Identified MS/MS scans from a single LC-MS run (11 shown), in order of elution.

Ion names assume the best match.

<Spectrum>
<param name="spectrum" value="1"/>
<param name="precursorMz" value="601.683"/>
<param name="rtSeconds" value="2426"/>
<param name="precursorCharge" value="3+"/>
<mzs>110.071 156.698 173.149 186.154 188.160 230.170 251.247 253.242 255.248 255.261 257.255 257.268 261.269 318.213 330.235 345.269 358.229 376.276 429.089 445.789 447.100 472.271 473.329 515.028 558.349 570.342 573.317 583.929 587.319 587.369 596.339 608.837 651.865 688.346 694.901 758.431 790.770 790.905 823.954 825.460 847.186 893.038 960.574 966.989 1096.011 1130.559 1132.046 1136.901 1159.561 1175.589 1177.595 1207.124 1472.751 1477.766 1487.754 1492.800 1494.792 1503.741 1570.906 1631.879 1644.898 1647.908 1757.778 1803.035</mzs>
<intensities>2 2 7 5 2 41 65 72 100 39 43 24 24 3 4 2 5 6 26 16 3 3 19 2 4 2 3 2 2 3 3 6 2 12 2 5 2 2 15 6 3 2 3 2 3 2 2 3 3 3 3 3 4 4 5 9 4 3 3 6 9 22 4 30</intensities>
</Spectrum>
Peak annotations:
m/z 230.170: whole tag
m/z 330.235: a1
m/z 358.229: b1
m/z 376.276: y1
m/z 472.271: b2
m/z 473.329: y2
m/z 558.349: y6^2+
m/z 570.342: y3-NH3
m/z 573.317: b3
m/z 587.369: y3
m/z 608.837: b7^2+
m/z 688.346: b4
m/z 758.431: y5
m/z 1803.035: prec
Ranking: {"[TMT6plex]-QNTDK[TMT6plex]GNNPK[TMT6plex]": "90%"}
Intensity explained: 20%
Cleavages seen: 8 of 9
Protein: MPN domain-containing protein (A0A3Q2DZP2)
Protein positions: 227-236

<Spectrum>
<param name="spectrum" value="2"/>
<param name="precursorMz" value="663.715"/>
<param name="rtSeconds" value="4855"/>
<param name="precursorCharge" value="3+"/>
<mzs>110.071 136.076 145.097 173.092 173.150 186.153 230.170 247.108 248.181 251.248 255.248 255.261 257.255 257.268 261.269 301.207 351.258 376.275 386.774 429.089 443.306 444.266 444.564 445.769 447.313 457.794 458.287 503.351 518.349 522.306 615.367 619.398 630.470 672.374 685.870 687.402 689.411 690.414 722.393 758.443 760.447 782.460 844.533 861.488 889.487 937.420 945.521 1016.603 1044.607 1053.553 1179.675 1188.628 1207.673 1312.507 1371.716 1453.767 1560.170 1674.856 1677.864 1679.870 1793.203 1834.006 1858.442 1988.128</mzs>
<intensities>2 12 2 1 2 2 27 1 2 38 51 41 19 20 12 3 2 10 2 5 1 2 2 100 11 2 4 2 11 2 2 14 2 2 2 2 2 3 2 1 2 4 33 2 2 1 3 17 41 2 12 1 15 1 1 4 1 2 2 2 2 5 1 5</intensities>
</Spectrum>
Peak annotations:
m/z 136.076: imm(Y)
m/z 230.170: whole tag
m/z 301.207: b1
m/z 376.275: y1
m/z 444.564: y10^3+
m/z 447.313: y2
m/z 458.287: b5^2+
m/z 518.349: y3
m/z 615.367: int(K[TMT6plex]ADA)
m/z 619.398: y4
m/z 630.470: a2
m/z 685.870: b8^2+
m/z 782.460: y5
m/z 844.533: b4
m/z 945.521: y6
m/z 1044.607: b6
m/z 1179.675: a7
m/z 1207.673: b7
m/z 1453.767: b9-H2O
Ranking: {"[TMT6plex]-AK[TMT6plex]ADAEYYTAAK[TMT6plex]": "99%"}
Intensity explained: 36%
Cleavages seen: 10 of 11
Protein: Erlin-1 (A0A3Q2CD34)
Protein positions: 258-269

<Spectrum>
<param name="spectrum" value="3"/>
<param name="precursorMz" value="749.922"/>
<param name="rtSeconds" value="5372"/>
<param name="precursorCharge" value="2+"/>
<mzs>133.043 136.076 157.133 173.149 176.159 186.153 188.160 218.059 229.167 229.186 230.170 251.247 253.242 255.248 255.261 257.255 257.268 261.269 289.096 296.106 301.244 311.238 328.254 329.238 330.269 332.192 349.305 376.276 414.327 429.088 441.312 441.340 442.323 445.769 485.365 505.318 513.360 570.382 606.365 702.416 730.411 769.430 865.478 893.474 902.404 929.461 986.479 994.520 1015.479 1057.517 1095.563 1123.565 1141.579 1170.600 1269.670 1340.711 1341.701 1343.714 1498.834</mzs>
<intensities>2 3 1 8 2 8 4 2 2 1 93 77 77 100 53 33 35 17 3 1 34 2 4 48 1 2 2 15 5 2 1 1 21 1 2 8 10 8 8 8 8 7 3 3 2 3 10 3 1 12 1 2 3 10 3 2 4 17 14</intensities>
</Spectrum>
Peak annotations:
m/z 133.043: imm(C(cam))
m/z 136.076: imm(Y)
m/z 230.170: whole tag
m/z 289.096: int(AGC[Carbamidomethyl])
m/z 301.244: a1
m/z 329.238: b1
m/z 376.276: y1
m/z 414.327: a2
m/z 442.323: b2
m/z 485.365: a3
m/z 505.318: y2
m/z 513.360: b3
m/z 570.382: b4
m/z 606.365: y3
m/z 702.416: a5
m/z 730.411: b5
m/z 769.430: y4
m/z 865.478: a6
m/z 893.474: b6
m/z 929.461: y5
m/z 986.479: y6
m/z 994.520: b7
m/z 1057.517: y7
m/z 1095.563: a8
m/z 1123.565: b8
m/z 1170.600: y8
m/z 1498.834: prec
Ranking: {"[TMT6plex]-VIAGC[Carbamidomethyl]YTEK[TMT6plex]": "99%"}
Intensity explained: 42%
Cleavages seen: 8 of 8
Protein: Retinol dehydrogenase 7-like (A0A3Q2CP54)
Protein positions: 56-64

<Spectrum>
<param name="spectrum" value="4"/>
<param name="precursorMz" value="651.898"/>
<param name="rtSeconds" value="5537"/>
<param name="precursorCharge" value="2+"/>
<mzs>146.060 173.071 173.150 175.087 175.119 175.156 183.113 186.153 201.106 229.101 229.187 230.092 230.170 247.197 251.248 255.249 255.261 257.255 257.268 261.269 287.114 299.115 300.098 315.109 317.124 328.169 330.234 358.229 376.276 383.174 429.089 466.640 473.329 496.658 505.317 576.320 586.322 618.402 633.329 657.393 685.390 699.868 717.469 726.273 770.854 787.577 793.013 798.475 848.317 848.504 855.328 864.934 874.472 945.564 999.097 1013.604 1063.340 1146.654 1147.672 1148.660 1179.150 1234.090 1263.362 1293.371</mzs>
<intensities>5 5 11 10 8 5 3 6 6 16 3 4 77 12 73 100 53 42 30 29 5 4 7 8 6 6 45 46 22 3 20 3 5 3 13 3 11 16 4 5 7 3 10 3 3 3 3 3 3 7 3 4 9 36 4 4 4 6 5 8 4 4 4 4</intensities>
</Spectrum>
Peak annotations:
m/z 230.170: whole tag
m/z 328.169: int(PMV)
m/z 330.234: a1
m/z 358.229: b1
m/z 376.276: y1
m/z 505.317: y2
m/z 586.322: b3
m/z 618.402: y3
m/z 657.393: a4
m/z 685.390: b4
m/z 717.469: y4
m/z 798.475: b5
m/z 848.504: y5
m/z 945.564: y6
Ranking: {"[TMT6plex]-QPMVLEK[TMT6plex]": "99%"}
Intensity explained: 35%
Cleavages seen: 6 of 6

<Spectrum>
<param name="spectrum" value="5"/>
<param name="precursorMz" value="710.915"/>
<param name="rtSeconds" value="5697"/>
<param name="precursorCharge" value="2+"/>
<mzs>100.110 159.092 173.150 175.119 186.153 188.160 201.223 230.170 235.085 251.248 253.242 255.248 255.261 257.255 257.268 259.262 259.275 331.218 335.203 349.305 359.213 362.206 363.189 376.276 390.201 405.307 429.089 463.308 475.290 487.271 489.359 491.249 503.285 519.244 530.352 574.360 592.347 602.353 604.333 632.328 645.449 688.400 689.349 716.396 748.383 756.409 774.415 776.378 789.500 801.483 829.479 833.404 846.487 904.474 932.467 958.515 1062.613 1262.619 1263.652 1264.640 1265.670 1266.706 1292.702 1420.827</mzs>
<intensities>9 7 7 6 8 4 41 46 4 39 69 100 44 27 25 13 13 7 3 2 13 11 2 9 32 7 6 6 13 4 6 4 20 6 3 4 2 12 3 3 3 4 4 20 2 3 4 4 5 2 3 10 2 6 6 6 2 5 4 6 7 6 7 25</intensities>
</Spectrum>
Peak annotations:
m/z 230.170: whole tag
m/z 331.218: a1
m/z 359.213: b1
m/z 376.276: y1
m/z 489.359: y2
m/z 491.249: a2
m/z 519.244: b2
m/z 604.333: a3
m/z 632.328: b3
m/z 645.449: y4
m/z 689.349: b4
m/z 748.383: a5
m/z 776.378: b5
m/z 789.500: y6
m/z 833.404: b6
m/z 904.474: a7
m/z 932.467: b7
m/z 1062.613: y8
m/z 1420.827: prec
Ranking: {"[TMT6plex]-EC[Carbamidomethyl]LGSGVLK[TMT6plex]": "90%"}
Intensity explained: 21%
Cleavages seen: 8 of 8

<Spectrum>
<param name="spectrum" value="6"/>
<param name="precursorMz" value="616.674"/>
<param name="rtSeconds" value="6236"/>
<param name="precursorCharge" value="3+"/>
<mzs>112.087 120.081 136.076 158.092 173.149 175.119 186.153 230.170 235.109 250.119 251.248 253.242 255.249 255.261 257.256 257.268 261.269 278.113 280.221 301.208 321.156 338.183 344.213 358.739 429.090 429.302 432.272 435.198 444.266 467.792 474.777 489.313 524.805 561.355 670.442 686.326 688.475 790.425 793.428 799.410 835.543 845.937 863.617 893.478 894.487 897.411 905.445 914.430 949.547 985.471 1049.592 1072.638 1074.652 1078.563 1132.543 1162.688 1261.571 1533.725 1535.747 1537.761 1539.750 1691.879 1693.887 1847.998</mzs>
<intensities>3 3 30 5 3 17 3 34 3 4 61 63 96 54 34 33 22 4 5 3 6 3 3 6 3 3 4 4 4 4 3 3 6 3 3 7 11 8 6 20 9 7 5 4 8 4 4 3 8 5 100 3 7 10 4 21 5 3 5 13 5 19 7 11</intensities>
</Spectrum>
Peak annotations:
m/z 112.087: imm(R-NH3)
m/z 120.081: imm(F)
m/z 136.076: imm(Y)
m/z 158.092: y1-NH3
m/z 175.119: y1
m/z 230.170: whole tag
m/z 321.156: y2-NH3
m/z 338.183: y2
m/z 358.739: b2^2+
m/z 432.272: b3^2+
m/z 435.198: y3-NH3
m/z 467.792: b4^2+
m/z 686.326: y5
m/z 688.475: a2
m/z 799.410: y6
m/z 835.543: a3
m/z 897.411: y7-NH3
m/z 914.430: y7
m/z 985.471: y8
m/z 1132.543: y9
m/z 1162.688: b6
m/z 1847.998: prec
Ranking: {"[TMT6plex]-K[TMT6plex]EFADIAYNYR": "99%"}
Intensity explained: 25%
Cleavages seen: 7 of 10
Protein: Phenylalanine-4-hydroxylase (A0A3Q2D4E9)
Protein positions: 184-194

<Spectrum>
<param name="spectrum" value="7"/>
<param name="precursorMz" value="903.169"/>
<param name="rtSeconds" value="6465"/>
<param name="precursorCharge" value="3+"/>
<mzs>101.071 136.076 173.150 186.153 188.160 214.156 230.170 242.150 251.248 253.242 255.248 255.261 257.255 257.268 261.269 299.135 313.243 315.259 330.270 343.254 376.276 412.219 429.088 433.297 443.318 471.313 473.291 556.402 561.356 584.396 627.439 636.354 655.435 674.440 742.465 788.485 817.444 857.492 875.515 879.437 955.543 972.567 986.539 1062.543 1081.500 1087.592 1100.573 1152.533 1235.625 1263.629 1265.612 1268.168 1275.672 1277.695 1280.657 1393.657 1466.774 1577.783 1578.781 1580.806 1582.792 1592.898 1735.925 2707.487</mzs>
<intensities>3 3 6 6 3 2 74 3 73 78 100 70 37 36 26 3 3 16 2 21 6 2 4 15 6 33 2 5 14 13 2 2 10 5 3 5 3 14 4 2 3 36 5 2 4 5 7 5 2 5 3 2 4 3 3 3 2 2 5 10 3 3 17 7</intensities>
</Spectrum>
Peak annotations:
m/z 101.071: imm(Q)
m/z 136.076: imm(Y)
m/z 230.170: whole tag
m/z 299.135: int(PSN)
m/z 315.259: a1
m/z 343.254: b1
m/z 376.276: y1
m/z 412.219: int(PSNL)
m/z 433.297: y2
m/z 443.318: a2
m/z 471.313: b2
m/z 556.402: a3
m/z 561.356: y3
m/z 584.396: b3
m/z 627.439: a4
m/z 636.354: int(YK[TMT6plex]D)
m/z 655.435: b4
m/z 674.440: y4
m/z 742.465: b5
m/z 788.485: y5
m/z 857.492: b6
m/z 875.515: y6
m/z 955.543: y7-NH3
m/z 972.567: y7
m/z 986.539: b7
m/z 1062.543: y15^2+
m/z 1087.592: y8
m/z 1100.573: b8
m/z 1735.925: b11
m/z 2707.487: prec
Ranking: {"[TMT6plex]-LQIASDENYK[TMT6plex]DPSNLQGK[TMT6plex]": "99%"}
Intensity explained: 40%
Cleavages seen: 16 of 17
Protein: Spectrin alpha, non-erythrocytic 1 (A0A3Q2FM46)
Protein positions: 74-91

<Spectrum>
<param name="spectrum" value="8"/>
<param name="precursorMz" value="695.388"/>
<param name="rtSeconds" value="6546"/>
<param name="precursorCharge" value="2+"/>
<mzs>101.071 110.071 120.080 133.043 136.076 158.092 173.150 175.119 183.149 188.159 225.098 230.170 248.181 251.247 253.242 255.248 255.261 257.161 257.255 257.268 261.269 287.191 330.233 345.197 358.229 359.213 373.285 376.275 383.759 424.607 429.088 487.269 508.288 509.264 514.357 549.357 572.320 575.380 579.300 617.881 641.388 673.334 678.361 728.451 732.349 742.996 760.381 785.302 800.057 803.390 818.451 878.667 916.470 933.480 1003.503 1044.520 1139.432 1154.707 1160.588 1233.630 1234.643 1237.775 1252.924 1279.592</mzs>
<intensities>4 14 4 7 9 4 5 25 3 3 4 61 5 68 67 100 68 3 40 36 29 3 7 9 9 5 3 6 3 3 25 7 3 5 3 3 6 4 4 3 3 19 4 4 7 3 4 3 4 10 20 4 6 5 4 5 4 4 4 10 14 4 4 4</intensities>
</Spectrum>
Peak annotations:
m/z 101.071: imm(Q)
m/z 133.043: imm(C(cam))
m/z 158.092: y1-NH3
m/z 175.119: y1
m/z 230.170: whole tag
m/z 257.161: y2-NH3
m/z 330.233: a1
m/z 358.229: b1
m/z 572.320: b3
m/z 641.388: y6-NH3
m/z 732.349: b4
m/z 803.390: b5
m/z 818.451: y7
m/z 916.470: b6
m/z 933.480: y8
m/z 1003.503: b7
Ranking: {"[TMT6plex]-QVDC[Carbamidomethyl]ALSLVR": "90%"}
Intensity explained: 22%
Cleavages seen: 8 of 9

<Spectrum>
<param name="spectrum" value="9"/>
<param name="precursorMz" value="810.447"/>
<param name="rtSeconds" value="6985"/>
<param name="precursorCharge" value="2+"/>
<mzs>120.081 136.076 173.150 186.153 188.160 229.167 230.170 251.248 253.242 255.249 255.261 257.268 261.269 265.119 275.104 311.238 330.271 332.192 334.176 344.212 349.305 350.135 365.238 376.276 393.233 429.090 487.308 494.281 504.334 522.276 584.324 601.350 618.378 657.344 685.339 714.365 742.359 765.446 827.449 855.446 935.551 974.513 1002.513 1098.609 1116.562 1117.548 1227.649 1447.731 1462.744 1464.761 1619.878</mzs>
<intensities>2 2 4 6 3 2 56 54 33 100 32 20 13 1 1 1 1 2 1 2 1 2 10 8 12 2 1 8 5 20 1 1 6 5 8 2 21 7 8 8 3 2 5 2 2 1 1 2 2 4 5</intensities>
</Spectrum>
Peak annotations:
m/z 120.081: imm(F)
m/z 136.076: imm(Y)
m/z 230.170: whole tag
m/z 334.176: int(YGI)
m/z 350.135: int(EYG)
m/z 365.238: a1
m/z 376.276: y1
m/z 393.233: b1
m/z 487.308: y2-NH3
m/z 494.281: a2
m/z 504.334: y2
m/z 522.276: b2
m/z 601.350: y3-NH3
m/z 618.378: y3
m/z 657.344: a3
m/z 685.339: b3
m/z 714.365: a4
m/z 742.359: b4
m/z 765.446: y4
m/z 827.449: a5
m/z 855.446: b5
m/z 935.551: y6
m/z 974.513: a6
m/z 1002.513: b6
m/z 1098.609: y7
m/z 1116.562: b7
m/z 1227.649: y8
m/z 1619.878: prec
Ranking: {"[TMT6plex]-YEYGIFNQK[TMT6plex]": "99%"}
Intensity explained: 43%
Cleavages seen: 8 of 8
Protein: Alpha-1,4 glucan phosphorylase (A0A3Q2CIL7)
Protein positions: 207-215

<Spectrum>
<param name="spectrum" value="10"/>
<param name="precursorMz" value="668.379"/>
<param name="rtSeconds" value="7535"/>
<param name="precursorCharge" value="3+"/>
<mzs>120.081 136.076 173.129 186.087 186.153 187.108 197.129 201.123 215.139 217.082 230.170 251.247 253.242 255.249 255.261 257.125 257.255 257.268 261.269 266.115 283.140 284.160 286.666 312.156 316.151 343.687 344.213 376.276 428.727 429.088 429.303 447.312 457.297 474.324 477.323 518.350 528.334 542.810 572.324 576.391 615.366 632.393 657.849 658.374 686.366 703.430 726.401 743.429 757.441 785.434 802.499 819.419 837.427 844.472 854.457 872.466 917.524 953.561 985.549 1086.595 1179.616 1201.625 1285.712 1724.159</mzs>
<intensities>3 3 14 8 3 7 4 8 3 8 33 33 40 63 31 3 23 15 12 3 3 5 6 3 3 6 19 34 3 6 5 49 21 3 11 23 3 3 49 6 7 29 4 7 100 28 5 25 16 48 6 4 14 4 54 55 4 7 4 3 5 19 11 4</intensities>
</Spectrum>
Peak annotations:
m/z 173.129: int(SL-CO)
m/z 186.087: int(AN)
m/z 187.108: int(VS)
m/z 197.129: int(LT-H2O)
m/z 201.123: int(SL)
m/z 215.139: int(LT)
m/z 217.082: int(TD)
m/z 230.170: whole tag
m/z 257.125: int(ANA)
m/z 316.151: int(TDV)
m/z 344.213: b1
m/z 376.276: y1
m/z 429.303: a2
m/z 447.312: y2
m/z 457.297: b2
m/z 518.350: y3
m/z 572.324: b3
m/z 615.366: y4-NH3
m/z 632.393: y4
m/z 658.374: a4
m/z 686.366: b4
m/z 703.430: y5
m/z 757.441: a5
m/z 785.434: b5
m/z 802.499: y6
m/z 844.472: a6
m/z 854.457: b6-H2O
m/z 872.466: b6
m/z 917.524: y7
m/z 985.549: b7
m/z 1086.595: b8
m/z 1201.625: b9
Ranking: {"[TMT6plex]-NIDNVSLTDVANAAK[TMT6plex]": "99%"}
Intensity explained: 65%
Cleavages seen: 14 of 14
Protein: Ubiquinol-cytochrome c reductase core protein 2b (A0A3Q2DA38)
Protein positions: 410-424

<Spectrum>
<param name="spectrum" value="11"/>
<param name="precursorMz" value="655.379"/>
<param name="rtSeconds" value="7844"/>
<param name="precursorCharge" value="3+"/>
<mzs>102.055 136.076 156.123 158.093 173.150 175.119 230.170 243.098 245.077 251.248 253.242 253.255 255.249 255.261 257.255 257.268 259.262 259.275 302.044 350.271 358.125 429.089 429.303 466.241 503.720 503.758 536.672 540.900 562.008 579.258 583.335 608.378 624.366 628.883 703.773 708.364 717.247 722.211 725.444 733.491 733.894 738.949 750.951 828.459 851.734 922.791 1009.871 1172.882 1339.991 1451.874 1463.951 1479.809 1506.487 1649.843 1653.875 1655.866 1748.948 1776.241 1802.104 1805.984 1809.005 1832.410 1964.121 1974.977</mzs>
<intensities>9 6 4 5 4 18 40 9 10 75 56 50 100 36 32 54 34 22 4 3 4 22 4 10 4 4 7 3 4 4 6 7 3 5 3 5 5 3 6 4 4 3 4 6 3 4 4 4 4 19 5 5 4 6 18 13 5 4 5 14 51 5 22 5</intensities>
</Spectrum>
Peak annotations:
m/z 102.055: imm(E)
m/z 136.076: imm(Y)
m/z 158.093: y1-NH3
m/z 175.119: y1
m/z 230.170: whole tag
m/z 243.098: b2
m/z 358.125: b3
m/z 466.241: y3
m/z 628.883: b7^2+
m/z 708.364: y5
m/z 738.949: y8-NH3^2+
m/z 828.459: b5
m/z 1964.121: prec
Ranking: {"[Acetyl]-AEDIK[TMT6plex]AK[TMT6plex]LEQYR": "90%"}
Intensity explained: 16%
Cleavages seen: 6 of 11
Protein: Cytochrome c oxidase subunit (A0A3Q2DLF7)
Protein positions: 2-13

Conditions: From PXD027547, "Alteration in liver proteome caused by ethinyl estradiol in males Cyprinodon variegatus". Source organism: Cyprinodon variegatus. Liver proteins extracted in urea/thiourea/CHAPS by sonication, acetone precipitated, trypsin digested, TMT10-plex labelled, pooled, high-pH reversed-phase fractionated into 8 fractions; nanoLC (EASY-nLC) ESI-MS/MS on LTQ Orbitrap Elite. Recorded for this sample: run type: fraction series; material: liver; sex: male; TMT mix: 5 ethinyl estradiol 100 ng/L pools and 5 solvent control (DMSO) pools; time: 7 days exposure. Digest: trypsin. Instrument = LTQ Orbitrap Elite.